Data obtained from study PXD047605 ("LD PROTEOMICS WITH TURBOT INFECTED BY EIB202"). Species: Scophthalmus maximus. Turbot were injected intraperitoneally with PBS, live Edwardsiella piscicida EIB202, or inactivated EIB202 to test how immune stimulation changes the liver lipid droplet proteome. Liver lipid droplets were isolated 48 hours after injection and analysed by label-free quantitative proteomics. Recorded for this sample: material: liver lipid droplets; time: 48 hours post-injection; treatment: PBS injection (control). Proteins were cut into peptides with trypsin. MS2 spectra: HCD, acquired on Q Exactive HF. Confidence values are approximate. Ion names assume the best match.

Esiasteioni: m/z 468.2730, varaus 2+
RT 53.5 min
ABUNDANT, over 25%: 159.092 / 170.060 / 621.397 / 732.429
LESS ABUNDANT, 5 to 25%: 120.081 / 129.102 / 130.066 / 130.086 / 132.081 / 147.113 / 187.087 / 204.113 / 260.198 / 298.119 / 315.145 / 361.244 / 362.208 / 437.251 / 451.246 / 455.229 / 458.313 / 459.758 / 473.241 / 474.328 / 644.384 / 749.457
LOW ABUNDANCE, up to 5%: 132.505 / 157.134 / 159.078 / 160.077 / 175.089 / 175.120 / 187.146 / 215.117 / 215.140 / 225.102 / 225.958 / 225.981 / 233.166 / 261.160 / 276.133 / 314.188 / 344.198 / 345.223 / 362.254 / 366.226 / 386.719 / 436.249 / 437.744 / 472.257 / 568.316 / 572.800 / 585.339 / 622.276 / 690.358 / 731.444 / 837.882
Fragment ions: imm(F) (120.081), y1-H2O (129.102), y1-NH3 (130.086), y1 (147.113), imm(W) (159.092), int(IT-CO) (187.146), int(IT) (215.140), int(FI-CO) (233.166), y2 (260.198), int(FI) (261.160), int(QF) (276.133), b2-NH3 (298.119), b2 (315.145), int(FIT-H2O) (344.198), y3 (361.244), int(FIT) (362.208), y6-H2O^2 (366.226), p-NH3^2 (459.758), y4 (474.328), y5 (621.397), y6-H2O (731.444), y6-NH3 (732.429), y6 (749.457)
Candidate: WQFITLK
Confidence: 99%
Modified residues: none; Molecular formula: C47H70N10O10; Monoisotopic mass: 934.5276 Da; Error: +4.1 ppm; Cleavages seen: 6 of 6; Measured neutral mass: 934.531 Da